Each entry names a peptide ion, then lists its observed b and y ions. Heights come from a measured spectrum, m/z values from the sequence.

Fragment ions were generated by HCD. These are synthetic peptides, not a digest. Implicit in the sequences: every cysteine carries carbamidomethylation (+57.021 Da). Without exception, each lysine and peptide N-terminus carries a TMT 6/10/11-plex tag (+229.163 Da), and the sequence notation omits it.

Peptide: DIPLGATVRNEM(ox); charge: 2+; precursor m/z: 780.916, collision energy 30
166.053 4 y1
345.197 100 b1
409.139 2 y3
458.281 79 b2
552.279 2 y10²⁺
555.334 6 b3
576.851 16 b9²⁺
608.821 3 y11²⁺
633.872 6 b10²⁺
668.418 11 b4
698.393 34 b11²⁺
725.440 7 b5
765.356 3 y6
796.477 9 b6
836.393 2 y7
893.415 6 y8
897.524 6 b7
996.593 6 b8
1006.499 3 y9
1103.551 34 y10
1216.635 9 y11

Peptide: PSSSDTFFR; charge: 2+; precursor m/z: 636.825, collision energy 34
175.119 71 y1
322.187 5 y2
414.255 8 b2
469.256 5 y3
501.287 6 b3
570.303 100 y4
588.319 4 b4
685.330 6 y5
703.346 85 b5
772.362 3 y6
804.394 25 b6
859.394 5 y7
946.427 7 y8
951.462 25 b7
1098.531 9 b8

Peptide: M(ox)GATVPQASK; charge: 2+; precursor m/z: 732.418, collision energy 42
376.276 22 y1
377.206 6 b1
380.232 4 y5²⁺
434.227 3 b2
463.308 23 y2
505.264 6 b3
534.345 23 y3
606.312 12 b4
662.403 6 y4
705.380 5 b5
759.456 100 y5
858.525 10 y6
959.572 4 y7
1030.609 2 y8
1087.631 6 y9

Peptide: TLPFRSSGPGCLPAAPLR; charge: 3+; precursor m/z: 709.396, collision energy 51
175.119 93 y1
288.203 5 y2
331.218 94 b1
369.237 20 y7²⁺
385.256 22 y3
422.766 8 b5²⁺
444.302 100 b2
456.293 13 y4
527.330 13 y5
538.309 11 b8²⁺
541.355 3 b3
615.346 11 b10²⁺
624.383 39 y6
688.423 11 b4
695.361 12 b11²⁺
737.467 4 y7
897.497 3 y8
1051.572 4 y10
1282.657 4 y13

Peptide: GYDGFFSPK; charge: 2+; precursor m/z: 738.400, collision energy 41
287.192 31 b1
376.276 32 y1
450.255 17 b2
473.328 100 y2
560.361 30 y3
565.282 89 b3
622.303 37 b4
707.429 13 y4
769.372 43 b5
854.497 2 y5
911.519 14 y6
916.440 21 b6
1003.472 15 b7
1026.546 3 y7

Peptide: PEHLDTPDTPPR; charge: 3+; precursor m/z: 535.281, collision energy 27
175.119 2 y1
272.172 1 y2
297.166 41 b3²⁺
341.680 43 y6²⁺
353.708 19 b4²⁺
369.224 13 y3
392.203 10 y7²⁺
411.221 100 b5²⁺
456.266 14 b2
461.745 46 b6²⁺
470.272 46 y4
510.272 2 b7²⁺
567.785 17 b8²⁺
585.299 9 y5
593.324 37 b3
618.309 2 b9²⁺
682.352 43 y6
706.409 3 b4
783.400 12 y7
821.435 6 b5
898.427 14 y8
922.483 7 b6
1011.511 2 y9